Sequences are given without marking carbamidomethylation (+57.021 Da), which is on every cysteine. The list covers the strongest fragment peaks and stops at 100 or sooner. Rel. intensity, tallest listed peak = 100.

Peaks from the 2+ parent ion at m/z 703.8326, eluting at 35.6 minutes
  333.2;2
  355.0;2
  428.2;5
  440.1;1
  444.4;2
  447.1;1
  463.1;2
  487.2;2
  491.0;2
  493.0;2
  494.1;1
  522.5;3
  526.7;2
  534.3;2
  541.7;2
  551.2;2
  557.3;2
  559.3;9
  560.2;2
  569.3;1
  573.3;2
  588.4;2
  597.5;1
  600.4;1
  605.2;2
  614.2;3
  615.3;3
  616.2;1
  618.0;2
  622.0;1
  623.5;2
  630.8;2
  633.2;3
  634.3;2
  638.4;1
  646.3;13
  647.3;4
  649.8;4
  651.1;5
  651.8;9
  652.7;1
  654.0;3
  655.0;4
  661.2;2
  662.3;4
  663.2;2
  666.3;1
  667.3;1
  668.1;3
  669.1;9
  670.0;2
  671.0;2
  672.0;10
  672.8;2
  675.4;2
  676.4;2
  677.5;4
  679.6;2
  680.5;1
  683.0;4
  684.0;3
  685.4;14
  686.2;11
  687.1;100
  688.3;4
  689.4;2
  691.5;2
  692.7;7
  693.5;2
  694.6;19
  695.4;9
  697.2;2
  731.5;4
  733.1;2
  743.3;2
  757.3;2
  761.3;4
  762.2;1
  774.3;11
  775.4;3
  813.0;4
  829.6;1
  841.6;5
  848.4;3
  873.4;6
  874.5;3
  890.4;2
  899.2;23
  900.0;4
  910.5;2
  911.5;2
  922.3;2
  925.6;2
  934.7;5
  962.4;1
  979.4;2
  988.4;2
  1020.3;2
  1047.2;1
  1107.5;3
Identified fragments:
b5 534.3
y5 559.3
y5 isotope 560.2
b6 633.2
b6 isotope 634.3
y6 646.3
precursor-H2O++ 694.6
b7 761.3
b7 isotope 762.2
y7 774.3
y7 isotope 775.4
b8 848.4
y8 873.4
y8 isotope 874.5
y9 1020.3
y10 1107.5
Putative peptide: LGESM(ox)VQSPEGTR
Estimated confidence: 0.99
Other candidates: -
Modified residues: oxidation on M5
Chemical formula: C56H95N17O23S
Theoretical neutral mass: 1405.6507 Da
Error: -0.1 ppm
Matched intensity: 19%
Bond coverage: 6 of 12
Neutral mass: 1405.651 Da

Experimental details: Proteolytic enzyme: trypsin. Fragmentation by CID. MS2 resolution: low (0.5 m/z tolerance).